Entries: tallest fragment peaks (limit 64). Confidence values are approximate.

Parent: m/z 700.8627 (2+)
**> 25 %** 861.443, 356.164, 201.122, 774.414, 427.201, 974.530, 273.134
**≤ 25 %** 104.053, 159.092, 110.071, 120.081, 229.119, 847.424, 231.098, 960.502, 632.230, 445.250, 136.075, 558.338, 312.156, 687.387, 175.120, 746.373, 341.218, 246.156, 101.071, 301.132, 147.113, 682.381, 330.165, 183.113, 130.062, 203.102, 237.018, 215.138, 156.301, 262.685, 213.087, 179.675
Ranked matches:
1. [-17.0265]-QLMALSSELAQAR: high
Chemical formula: C59H101N17O20S
Calculated monoisotopic mass: 1399.7129 Da
Share of listed intensity explained: 61%
Protein: Ezrin-like isoform X1 (EZR, A0AAD8GC81)
Ions assigned: Imm-Q at 101.071, Imm-M at 104.053, y1 at 175.120, int. LS-H2O at 183.113, int. LS at 201.122, y2 at 246.156, b3 at 356.164, b4 at 427.201, y4 at 445.250, y5 at 558.338, y6 at 687.387, y7 at 774.414, y8 at 861.443, y9 at 974.530
Looks chimeric with: DITETEAAQALLTAM[+15.9949]HLMK (3+, m/z 701.69): y1 at 147.113, b2 at 229.119, b3 at 330.165, y6 at 746.373, y7 at 847.424, y8 at 960.502

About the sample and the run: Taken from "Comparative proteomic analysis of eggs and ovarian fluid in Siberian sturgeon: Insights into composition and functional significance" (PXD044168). The material is from Acipenser baerii. Protease: trypsin. Acquisition was done on Orbitrap Exploris 480.